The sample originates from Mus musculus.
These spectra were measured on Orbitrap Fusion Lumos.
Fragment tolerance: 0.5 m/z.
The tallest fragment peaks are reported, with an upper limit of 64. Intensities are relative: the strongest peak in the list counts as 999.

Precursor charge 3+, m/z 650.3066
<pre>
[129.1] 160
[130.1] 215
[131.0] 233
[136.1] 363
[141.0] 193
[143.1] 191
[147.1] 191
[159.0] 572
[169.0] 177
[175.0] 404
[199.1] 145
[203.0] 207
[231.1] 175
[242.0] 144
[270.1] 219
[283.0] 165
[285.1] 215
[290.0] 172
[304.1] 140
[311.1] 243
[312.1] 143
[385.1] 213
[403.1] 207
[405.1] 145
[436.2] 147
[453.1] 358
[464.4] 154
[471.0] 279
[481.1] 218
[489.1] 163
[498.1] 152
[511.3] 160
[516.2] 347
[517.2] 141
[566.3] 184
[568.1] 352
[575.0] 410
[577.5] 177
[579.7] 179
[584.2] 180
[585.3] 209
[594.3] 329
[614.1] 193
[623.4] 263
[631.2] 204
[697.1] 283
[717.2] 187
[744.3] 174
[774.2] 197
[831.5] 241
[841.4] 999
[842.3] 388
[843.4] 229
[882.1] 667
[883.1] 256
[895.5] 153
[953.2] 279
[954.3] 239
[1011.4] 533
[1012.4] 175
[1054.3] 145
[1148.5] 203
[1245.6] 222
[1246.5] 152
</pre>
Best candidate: GTSY(ph)QSPHGIPIDLLDR
Confidence: tentative
Other possibilities: GTS(ph)YQSPHGIPIDLLDR (speculative); GTSYQS(ph)PHGIPIDLLDR (speculative)
These differ only in where the modification sits.
From protein: RuvB-like 2 (Ruvbl2, Q9WTM5); Protein's organism: Mus musculus; Neutral mass: 1947.898 Da
Annotation, assuming the first: 131.0 is a2; 141.0 is b2-H2O; 159.0 is b2; 175.0 is y1; 290.0 is y2; 385.1 is y3-H2O; 403.1 is y3; 471.0 is b4-H2O; 489.1 is b4 or b9-H2O++; 498.1 is b9++ or y4-H2O; 516.2 is y4; 517.2 is y4 iso1; 575.0 is y10++; 594.3 is b11-H2O++; 623.4 is y11++; 631.2 is y5; 717.2 is b13++; 744.3 is y6; 774.2 is b14++; 841.4 is y7; 842.3 is y7 iso1; 1011.4 is y9; 1012.4 is y9 iso1; 1148.5 is y10; 1245.6 is y11; 1246.5 is y11 iso1